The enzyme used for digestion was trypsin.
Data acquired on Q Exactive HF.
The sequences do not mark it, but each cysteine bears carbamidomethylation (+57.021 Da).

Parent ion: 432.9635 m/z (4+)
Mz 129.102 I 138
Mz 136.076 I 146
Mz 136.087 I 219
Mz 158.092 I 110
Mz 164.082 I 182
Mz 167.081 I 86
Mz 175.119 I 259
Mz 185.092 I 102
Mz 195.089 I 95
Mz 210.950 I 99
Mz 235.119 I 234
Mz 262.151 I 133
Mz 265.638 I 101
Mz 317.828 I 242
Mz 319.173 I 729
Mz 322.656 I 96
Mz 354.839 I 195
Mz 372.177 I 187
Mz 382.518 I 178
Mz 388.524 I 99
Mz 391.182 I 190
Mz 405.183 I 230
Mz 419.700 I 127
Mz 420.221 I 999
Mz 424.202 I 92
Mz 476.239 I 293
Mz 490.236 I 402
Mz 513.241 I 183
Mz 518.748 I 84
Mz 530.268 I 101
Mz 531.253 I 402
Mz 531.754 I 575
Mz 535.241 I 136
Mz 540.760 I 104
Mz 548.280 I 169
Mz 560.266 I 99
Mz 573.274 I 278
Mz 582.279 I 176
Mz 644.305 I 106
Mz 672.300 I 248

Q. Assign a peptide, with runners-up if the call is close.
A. [+26.0157]-HAHYHHGLTTQTGSR
Reliability: probable

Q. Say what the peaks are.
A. 420.221 -> y4; 319.173 -> y3; 531.754 -> b9-H2O²⁺; 490.236 -> b8²⁺; 531.253 -> y5-NH3; 175.119 -> y1; 672.300 -> b5; 235.119 -> b2; 405.183 -> b6²⁺; 136.087 -> a1; 372.177 -> b3; 164.082 -> b1; 582.279 -> b10-H2O²⁺; 548.280 -> y5; 136.076 -> imm(Y); 535.241 -> b4; 262.151 -> y2; 158.092 -> y1-NH3; 644.305 -> a5; 540.760 -> b9²⁺; 530.268 -> y5-H2O; 265.638 -> y5-H2O²⁺; 195.089 -> int HG

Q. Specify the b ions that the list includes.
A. b1, b2, b3, b4, b5, b6, b8 and b9.

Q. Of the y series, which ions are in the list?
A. y1, y2, y3, y4 and y5.